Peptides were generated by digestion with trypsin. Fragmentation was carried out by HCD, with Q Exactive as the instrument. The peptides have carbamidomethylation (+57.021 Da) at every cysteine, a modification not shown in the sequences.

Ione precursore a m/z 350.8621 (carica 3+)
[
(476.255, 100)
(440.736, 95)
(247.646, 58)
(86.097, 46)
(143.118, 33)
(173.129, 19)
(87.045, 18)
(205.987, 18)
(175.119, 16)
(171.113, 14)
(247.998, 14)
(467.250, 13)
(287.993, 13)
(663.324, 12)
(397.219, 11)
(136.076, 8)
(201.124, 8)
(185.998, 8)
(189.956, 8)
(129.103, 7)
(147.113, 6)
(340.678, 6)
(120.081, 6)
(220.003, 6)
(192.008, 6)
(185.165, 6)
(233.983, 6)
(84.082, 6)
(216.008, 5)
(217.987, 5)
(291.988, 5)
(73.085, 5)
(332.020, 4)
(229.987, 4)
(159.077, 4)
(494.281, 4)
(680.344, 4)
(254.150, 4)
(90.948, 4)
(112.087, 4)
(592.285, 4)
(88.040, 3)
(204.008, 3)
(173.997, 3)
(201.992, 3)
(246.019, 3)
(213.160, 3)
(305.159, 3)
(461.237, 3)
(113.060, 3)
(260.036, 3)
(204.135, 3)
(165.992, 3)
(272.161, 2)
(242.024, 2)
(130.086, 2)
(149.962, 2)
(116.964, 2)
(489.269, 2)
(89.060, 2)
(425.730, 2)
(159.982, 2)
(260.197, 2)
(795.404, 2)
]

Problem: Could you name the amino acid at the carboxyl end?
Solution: Arginine, R.

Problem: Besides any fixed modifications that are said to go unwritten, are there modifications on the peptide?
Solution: No modifications to list.

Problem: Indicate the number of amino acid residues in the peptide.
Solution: 9 amino acid residues.

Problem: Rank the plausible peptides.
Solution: VASLADYRR (0.99)

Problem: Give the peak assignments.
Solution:
ion	m/z
y8++	476.255
y7++	440.736
y3++	247.646
immonium L/I	86.097
a2	143.118
internal-SL-CO	173.129
y1	175.119
b2	171.113
y8-H2O++	467.250
y5-NH3	663.324
y6++	397.219
immonium Y	136.076
internal-SL	201.124
y5++	340.678
internal-AS	159.077
y3	494.281
y5	680.344
internal-ASL-H2O	254.150
immonium R-NH3	112.087
y4-NH3	592.285
immonium D	88.040
y4++	305.159
internal-ASL	272.161